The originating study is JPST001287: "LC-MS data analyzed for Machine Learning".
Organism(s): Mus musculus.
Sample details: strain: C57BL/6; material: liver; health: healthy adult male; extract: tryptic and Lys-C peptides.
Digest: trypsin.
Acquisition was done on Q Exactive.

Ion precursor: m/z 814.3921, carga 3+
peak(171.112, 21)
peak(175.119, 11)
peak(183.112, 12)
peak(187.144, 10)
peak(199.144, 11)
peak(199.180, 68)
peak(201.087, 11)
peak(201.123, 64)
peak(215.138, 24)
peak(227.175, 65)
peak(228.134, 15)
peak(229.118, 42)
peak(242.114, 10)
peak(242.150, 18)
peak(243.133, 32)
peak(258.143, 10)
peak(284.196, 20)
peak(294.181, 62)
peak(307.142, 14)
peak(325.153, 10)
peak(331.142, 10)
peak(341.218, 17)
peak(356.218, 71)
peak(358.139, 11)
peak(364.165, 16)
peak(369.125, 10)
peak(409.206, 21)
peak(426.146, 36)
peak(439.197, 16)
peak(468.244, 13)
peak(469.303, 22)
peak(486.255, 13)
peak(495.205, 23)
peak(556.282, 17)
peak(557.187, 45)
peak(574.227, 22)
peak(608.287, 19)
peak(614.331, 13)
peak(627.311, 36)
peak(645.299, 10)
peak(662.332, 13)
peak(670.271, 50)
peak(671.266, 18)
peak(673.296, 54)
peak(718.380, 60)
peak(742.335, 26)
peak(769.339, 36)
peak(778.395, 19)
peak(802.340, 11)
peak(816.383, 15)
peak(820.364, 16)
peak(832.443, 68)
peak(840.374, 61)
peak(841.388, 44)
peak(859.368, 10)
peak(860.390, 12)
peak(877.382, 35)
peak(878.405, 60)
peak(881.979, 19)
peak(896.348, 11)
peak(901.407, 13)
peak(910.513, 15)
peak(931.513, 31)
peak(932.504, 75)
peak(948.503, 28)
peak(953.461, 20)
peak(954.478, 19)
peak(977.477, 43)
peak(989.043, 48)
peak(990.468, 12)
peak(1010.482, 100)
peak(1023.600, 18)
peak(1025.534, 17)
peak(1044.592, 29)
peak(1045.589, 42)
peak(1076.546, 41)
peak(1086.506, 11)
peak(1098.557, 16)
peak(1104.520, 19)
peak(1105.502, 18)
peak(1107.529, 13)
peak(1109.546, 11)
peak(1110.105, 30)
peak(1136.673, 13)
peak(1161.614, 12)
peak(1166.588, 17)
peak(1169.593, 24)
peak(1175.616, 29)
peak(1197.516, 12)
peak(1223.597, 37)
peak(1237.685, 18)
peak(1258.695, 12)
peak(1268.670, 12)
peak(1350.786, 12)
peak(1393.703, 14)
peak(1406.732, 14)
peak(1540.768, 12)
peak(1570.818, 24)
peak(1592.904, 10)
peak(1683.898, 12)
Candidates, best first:
1. VEPGSTC[+57.0215]AVFGLGGVGLAVIMGC[+119.0041]K (confidence 90%)
Modified residues: carbamidomethylation on C7 and cysteinylation on C23; Calculated monoisotopic mass: 2440.1623 Da; Precursor mass error: -3.2 ppm; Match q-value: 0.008; Protein: Alcohol dehydrogenase class-3 (Adh5, P28474); Protein's organism: Mus musculus
Peak annotations:
- 201.123: a2
- 228.134: internal-GLG
- 229.118: b2
- 242.114: internal-PGS
- 242.150: internal-GLA
- 284.196: internal-LAV
- 331.142: internal-C[+57.0215]AV
- 341.218: internal-VGLA
- 369.125: y2
- 426.146: y3
- 557.187: y4
- 574.227: internal-PGSTC[+57.0215]A
- 670.271: y5
- 769.339: y6
- 802.340: b8
- 840.374: y7
- 901.407: b9
- 953.461: y8
- 977.477: y19-H2O++
- 1010.482: y9
- 1105.502: b11
- 1109.546: y10
- 1223.597: y12
- 1393.703: y14
- 1540.768: y15